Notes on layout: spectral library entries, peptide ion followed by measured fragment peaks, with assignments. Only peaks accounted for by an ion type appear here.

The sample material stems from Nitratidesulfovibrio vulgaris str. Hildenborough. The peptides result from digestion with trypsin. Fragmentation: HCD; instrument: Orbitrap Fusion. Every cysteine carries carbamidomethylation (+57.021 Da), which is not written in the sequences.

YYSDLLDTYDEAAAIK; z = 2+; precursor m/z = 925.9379
136.076 79 imm. Y
299.140 100 a2+
316.151 31 internal SDL
327.135 46 b2+
331.235 13 y3+
366.131 11 internal YSD
402.273 13 y4+
529.195 15 b4+
717.377 15 y7+
880.439 16 y8+
981.492 18 y9+
1096.524 76 y10+
1209.604 58 y11+
1524.757 18 y14+
Confidence: confident, 99%